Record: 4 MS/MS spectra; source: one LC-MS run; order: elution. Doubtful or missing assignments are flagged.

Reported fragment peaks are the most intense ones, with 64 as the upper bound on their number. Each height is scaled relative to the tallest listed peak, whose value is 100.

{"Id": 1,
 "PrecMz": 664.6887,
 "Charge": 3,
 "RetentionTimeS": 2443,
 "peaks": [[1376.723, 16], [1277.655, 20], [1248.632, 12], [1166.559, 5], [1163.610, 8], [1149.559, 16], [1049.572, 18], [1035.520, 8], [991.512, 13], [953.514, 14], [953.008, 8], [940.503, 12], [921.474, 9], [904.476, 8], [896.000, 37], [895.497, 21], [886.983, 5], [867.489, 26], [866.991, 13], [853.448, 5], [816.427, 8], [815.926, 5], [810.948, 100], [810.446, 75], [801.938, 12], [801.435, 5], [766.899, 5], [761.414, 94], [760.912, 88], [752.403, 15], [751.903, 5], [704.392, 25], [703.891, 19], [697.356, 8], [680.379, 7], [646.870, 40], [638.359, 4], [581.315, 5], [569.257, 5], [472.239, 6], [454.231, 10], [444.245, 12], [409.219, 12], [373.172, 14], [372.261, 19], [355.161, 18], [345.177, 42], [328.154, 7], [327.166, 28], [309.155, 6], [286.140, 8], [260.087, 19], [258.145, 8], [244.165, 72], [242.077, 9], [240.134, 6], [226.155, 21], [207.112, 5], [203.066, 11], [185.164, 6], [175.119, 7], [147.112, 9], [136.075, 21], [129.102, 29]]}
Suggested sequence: SN[Deamidated]GLVNNPVRPEINDKPK
P(correct): 0.99
Modified residues: deamidation on N2
Calculated mass: 1991.0436 Da
Bonds covered: 11 of 17
Ions assigned: 129.102 = y1-H2O, 147.112 = y1, 203.066 = b2, 226.155 = y2-H2O, 242.077 = b3-H2O, 244.165 = y2, 260.087 = b3, 286.140 = int. N[Deamidated]GL, 345.177 = a4, 355.161 = b4-H2O, 372.261 = y3, 373.172 = b4, 444.245 = a5, 454.231 = b5-H2O, 472.239 = b5, 569.257 = b6-NH3, 638.359 = y11-NH3 2+, 646.870 = y11 2+, 703.891 = y12 2+, 704.392 = y12 2+ iso1, 751.903 = y13-H2O 2+, 752.403 = y13-NH3 2+, 760.912 = y13 2+, 761.414 = y13 2+ iso1, 801.435 = y14-H2O 2+, 801.938 = y14-NH3 2+, 810.446 = y14 2+, 810.948 = y14 2+ iso1, 866.991 = y15 2+, 867.489 = y15 2+ iso1, 886.983 = y16-NH3 2+, 895.497 = y16 2+, 896.000 = y16 2+ iso1, 940.503 = y8, 953.008 = y17 2+, 953.514 = y17 2+ iso1, 1035.520 = b10-NH3

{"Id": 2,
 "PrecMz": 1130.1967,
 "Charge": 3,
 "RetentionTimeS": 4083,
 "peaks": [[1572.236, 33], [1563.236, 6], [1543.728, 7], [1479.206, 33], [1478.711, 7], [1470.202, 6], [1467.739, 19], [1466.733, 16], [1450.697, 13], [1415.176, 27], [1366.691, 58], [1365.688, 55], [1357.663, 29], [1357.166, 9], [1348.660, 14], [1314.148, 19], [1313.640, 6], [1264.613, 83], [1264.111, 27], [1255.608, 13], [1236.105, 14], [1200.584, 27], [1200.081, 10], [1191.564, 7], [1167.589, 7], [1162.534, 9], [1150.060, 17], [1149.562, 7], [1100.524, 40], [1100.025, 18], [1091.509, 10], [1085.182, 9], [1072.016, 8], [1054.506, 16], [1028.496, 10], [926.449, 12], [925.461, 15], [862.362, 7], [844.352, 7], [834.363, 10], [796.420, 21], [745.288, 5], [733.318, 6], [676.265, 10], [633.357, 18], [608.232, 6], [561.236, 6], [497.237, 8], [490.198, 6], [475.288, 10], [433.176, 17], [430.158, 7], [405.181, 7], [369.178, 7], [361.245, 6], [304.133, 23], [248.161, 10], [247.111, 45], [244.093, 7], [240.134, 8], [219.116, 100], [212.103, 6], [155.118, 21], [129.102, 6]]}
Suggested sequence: M[Oxidation]VGEGADSVGATVGSGSSNN[Deamidated]KTPTLEEYGTNLTK
P(correct): 0.45
Close rivals: M[Oxidation]VGEGADSVGATVGSGSSN[Deamidated]NKTPTLEEYGTNLTK, 0.45
The site of the modification is ambiguous.
Ions assigned, taking the likeliest candidate: 129.102 = y1-H2O, 219.116 = a2, 240.134 = b3-CH4SO, 244.093 = int. GEG, 247.111 = b2, 248.161 = y2, 304.133 = b3, 361.245 = y3, 369.178 = b4-CH4SO, 405.181 = a4, 433.176 = b4, 475.288 = y4, 490.198 = b5, 497.237 = b6-CH4SO, 561.236 = b6, 633.357 = y6, 676.265 = b7, 745.288 = b8-H2O, 796.420 = y7, 834.363 = a9, 844.352 = b9-H2O, 862.362 = b9, 925.461 = y8, 1054.506 = y9, 1091.509 = y21-NH3 2+, 1100.025 = y21 2+, 1100.524 = y21 2+ iso1, 1149.562 = y22 2+, 1150.060 = y22 2+ iso1, 1167.589 = y10, 1191.564 = y23-NH3 2+, 1200.081 = y23 2+, 1200.584 = y23 2+ iso1, 1255.608 = y25-NH3 2+, 1264.111 = y25 2+, 1313.640 = y26 2+, 1348.660 = y12-NH3, 1357.166 = y27 2+, 1365.688 = y12, 1366.691 = y12 iso1, 1466.733 = y13, 1467.739 = y13 iso1, 1470.202 = y30-NH3 2+, 1478.711 = y30 2+, 1563.236 = y32-NH3 2+

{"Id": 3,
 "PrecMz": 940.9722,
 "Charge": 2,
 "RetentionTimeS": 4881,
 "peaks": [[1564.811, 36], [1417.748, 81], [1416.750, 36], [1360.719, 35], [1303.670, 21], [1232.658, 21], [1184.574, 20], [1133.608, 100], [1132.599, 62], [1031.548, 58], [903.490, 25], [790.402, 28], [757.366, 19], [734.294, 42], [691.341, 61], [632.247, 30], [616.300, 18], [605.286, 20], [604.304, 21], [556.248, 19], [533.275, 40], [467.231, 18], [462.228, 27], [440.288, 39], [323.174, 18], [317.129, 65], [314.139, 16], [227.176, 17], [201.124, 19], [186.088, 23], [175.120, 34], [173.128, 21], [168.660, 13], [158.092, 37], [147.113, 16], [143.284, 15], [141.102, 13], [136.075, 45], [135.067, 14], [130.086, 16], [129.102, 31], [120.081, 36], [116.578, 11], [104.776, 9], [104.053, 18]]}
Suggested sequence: NAMFGGAVTGALVSAASNNK selected as M+1
P(correct): 0.99
Modified residues: none
Calculated mass: 1878.9258 Da
Bonds covered: 12 of 19
Ions assigned: 104.053 = M immonium, 120.081 = F immonium, 129.102 = y1-H2O, 130.086 = y1-NH3, 147.113 = y1, 158.092 = a2, 173.128 = int. VT-CO, 186.088 = b2, 201.124 = int. VT, 317.129 = b3, 462.228 = y4, 533.275 = y5, 604.304 = y6, 632.247 = b7-NH3, 691.341 = y7, 790.402 = y8, 903.490 = y9, 1031.548 = y11, 1132.599 = y12, 1133.608 = y12 iso1, 1416.750 = y16, 1417.748 = y16 iso1

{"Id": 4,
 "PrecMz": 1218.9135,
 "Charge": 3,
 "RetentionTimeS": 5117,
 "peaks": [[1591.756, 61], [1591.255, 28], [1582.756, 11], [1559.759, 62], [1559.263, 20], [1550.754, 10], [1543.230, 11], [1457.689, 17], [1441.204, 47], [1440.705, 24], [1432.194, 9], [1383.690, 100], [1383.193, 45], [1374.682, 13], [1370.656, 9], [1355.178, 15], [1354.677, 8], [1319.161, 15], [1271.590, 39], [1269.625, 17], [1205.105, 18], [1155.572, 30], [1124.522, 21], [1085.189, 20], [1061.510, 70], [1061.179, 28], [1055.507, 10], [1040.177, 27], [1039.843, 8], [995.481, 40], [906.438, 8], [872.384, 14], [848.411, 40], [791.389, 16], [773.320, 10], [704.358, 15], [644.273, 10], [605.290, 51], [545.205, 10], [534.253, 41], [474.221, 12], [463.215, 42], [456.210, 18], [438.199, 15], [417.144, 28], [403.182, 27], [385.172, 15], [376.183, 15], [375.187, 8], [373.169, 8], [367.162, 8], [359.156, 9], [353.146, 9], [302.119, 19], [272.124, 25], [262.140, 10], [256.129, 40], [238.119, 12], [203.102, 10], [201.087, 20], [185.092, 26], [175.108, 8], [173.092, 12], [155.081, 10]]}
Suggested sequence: TTAEAPGM[Oxidation]N[Deamidated]GAVEVPRPTNTSVSVFEFGSVAASNDK
P(correct): 0.90
Modified residues: oxidation on M8 and deamidation on N9
Calculated mass: 3653.7155 Da
Bonds covered: 23 of 35
Ions assigned: 155.081 = int. PG, 173.092 = int. TA, 175.108 = a2, 185.092 = b2-H2O, 201.087 = int. AE, 203.102 = b2, 256.129 = b3-H2O, 262.140 = y2, 272.124 = int. AEA, 302.119 = int. PGM[Oxidation], 359.156 = y3-NH3, 373.169 = int. TAEA, 375.187 = a4, 376.183 = y3, 385.172 = b4-H2O, 403.182 = b4, 417.144 = int. PGM[Oxidation]N[Deamidated], 456.210 = b5-H2O, 463.215 = y4, 474.221 = b5, 534.253 = y5, 545.205 = int. PGM[Oxidation]N[Deamidated]GA, 605.290 = y6, 704.358 = y7, 791.389 = y8, 848.411 = y9, 995.481 = y10, 1124.522 = y11, 1155.572 = y22 2+, 1205.105 = y23 2+, 1269.625 = y24 2+, 1271.590 = y12, 1319.161 = y25 2+, 1354.677 = y26 2+, 1355.178 = y26 2+ iso1, 1370.656 = y13, 1374.682 = y27-NH3 2+, 1383.193 = y27 2+, 1383.690 = y27 2+ iso1, 1432.194 = y28-NH3 2+, 1440.705 = y28 2+, 1441.204 = y28 2+ iso1, 1457.689 = y14, 1559.263 = y31-CH4SO 2+, 1559.759 = y31-CH4SO 2+ iso1, 1582.756 = y31-NH3 2+, 1591.255 = y31 2+, 1591.756 = y31 2+ iso1

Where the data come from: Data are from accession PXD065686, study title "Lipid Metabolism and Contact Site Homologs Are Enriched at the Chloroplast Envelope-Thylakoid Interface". Source species: Lathyrus oleraceus. The sample: material: chloroplast membrane fraction; extract: sucrose gradient membrane fraction, in-gel tryptic digest. Protease used: trypsin. Mass spectrometer: Orbitrap Eclipse.